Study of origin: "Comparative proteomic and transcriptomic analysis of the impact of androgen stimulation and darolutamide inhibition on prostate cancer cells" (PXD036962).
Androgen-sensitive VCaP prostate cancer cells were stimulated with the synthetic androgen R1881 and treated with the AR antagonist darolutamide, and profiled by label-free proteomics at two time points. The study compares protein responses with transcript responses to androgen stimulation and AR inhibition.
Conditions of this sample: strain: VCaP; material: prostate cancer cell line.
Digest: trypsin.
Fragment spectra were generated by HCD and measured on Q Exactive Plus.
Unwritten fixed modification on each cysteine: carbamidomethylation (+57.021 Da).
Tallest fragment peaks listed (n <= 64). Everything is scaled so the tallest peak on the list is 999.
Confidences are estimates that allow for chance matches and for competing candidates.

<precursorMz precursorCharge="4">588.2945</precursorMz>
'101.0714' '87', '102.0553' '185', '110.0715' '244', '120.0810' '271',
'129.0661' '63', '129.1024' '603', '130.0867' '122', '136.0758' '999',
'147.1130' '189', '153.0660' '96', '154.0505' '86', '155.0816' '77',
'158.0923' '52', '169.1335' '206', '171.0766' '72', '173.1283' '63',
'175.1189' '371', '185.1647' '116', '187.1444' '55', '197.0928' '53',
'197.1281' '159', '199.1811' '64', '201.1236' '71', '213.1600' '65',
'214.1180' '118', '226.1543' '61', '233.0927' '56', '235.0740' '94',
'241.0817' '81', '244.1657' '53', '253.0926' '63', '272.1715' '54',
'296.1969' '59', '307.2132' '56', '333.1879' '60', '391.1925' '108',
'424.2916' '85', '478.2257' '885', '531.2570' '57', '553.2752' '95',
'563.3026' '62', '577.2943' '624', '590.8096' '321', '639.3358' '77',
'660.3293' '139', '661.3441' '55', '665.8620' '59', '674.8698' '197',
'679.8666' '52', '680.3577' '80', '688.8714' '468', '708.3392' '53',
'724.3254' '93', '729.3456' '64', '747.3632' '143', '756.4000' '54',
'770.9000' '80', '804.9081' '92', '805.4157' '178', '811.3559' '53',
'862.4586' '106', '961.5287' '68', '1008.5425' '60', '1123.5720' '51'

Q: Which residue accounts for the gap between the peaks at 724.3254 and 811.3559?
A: That is a gap of 87.0305, so it matches serine (S) (residue mass 87.0320).

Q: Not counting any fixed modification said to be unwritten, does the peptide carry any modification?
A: Yes - oxidation on M16.

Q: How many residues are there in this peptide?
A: It has 21 residues.

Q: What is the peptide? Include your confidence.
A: KPVVTFQAHDGPVYSM(+15.99)VSTDR
How sure: 99%
Next best: -

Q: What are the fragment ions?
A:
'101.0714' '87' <imm. Q>, '102.0553' '185' <n/a>, '110.0715' '244' <imm. H>, '120.0810' '271' <imm. F>,
'129.0661' '63' <n/a>, '129.1024' '603' <n/a>, '130.0867' '122' <n/a>, '136.0758' '999' <imm. Y>,
'147.1130' '189' <n/a>, '153.0660' '96' <n/a>, '154.0505' '86' <n/a>, '155.0816' '77' <int GP>,
'158.0923' '52' <y1-NH3+>, '169.1335' '206' <int PV-CO>, '171.0766' '72' <n/a>, '173.1283' '63' <int VT-CO>,
'175.1189' '371' <y1+>, '185.1647' '116' <n/a>, '187.1444' '55' <n/a>, '197.0928' '53' <n/a>,
'197.1281' '159' <int PV>, '199.1811' '64' <n/a>, '201.1236' '71' <int VT>, '213.1600' '65' <n/a>,
'214.1180' '118' <n/a>, '226.1543' '61' <b2+>, '233.0927' '56' <n/a>, '235.0740' '94' <int SM(+15.99)>,
'241.0817' '81' <n/a>, '244.1657' '53' <n/a>, '253.0926' '63' <int HD>, '272.1715' '54' <n/a>,
'296.1969' '59' <int PVV>, '307.2132' '56' <b3-H2O+>, '333.1879' '60' <n/a>, '391.1925' '108' <y3+>,
'424.2916' '85' <b4+>, '478.2257' '885' <y4+>, '531.2570' '57' <n/a>, '553.2752' '95' <n/a>,
'563.3026' '62' <n/a>, '577.2943' '624' <y5+>, '590.8096' '321' <b11++>, '639.3358' '77' <b12++>,
'660.3293' '139' <y6-CH4SO+>, '661.3441' '55' <n/a>, '665.8620' '59' <n/a>, '674.8698' '197' <n/a>,
'679.8666' '52' <b13-H2O++>, '680.3577' '80' <b13-NH3++>, '688.8714' '468' <b13++>, '708.3392' '53' <n/a>,
'724.3254' '93' <y6+>, '729.3456' '64' <n/a>, '747.3632' '143' <y7-CH4SO+>, '756.4000' '54' <n/a>,
'770.9000' '80' <n/a>, '804.9081' '92' <b15-H2O++>, '805.4157' '178' <b15-H2O++ isotope>, '811.3559' '53' <y7+>,
'862.4586' '106' <n/a>, '961.5287' '68' <n/a>, '1008.5425' '60' <n/a>, '1123.5720' '51' <n/a>